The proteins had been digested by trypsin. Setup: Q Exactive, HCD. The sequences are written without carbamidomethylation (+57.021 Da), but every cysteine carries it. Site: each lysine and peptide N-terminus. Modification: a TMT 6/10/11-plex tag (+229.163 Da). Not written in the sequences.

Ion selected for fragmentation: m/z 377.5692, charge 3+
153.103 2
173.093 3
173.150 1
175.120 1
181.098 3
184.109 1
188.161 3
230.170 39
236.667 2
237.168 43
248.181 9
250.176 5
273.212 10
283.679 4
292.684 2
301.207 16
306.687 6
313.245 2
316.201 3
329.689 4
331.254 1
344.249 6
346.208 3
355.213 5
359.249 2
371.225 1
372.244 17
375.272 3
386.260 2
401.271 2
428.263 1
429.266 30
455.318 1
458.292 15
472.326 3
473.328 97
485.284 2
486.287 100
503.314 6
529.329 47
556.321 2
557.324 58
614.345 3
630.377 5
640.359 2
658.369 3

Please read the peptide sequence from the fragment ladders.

The neutral mass of the precursor (m/z 377.5692, 3+) is 1129.686 Da.

We read the b series from the N-terminus, starting from a proton (1.007):
b1 301.207: +300.200 = A with the terminal +229.16
b2 372.244: +71.037 = A
b3 429.266: +57.022 = G
b4 486.287: +57.021 = G
b5 557.324: +71.037 = A
b6 658.369: +101.045 = T
Gap between the last b ion and the whole peptide (MH+, less water): 454.31 = perhaps K(+229.16) + P (order unknown)

So far the sequence reads AAGGAT<gap 454.31>, with masses in place of the unread parts.

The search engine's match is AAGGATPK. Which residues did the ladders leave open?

454.31: PK(tmt), 454.311 by calculation
Calculated mass 1129.686 Da; observed 1129.686 Da.

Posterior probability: 98%
Annotation:
173.093  int(AT)
230.170  whole tag
237.168  y2++
273.212  a1
301.207  b1
344.249  a2
359.249  y1-NH3
371.225  y6-H2O++
372.244  b2
401.271  a3
429.266  b3
455.318  y2-H2O
458.292  a4
473.328  y2
486.287  b4
529.329  a5
557.324  b5
630.377  a6
640.359  b6-H2O
658.369  b6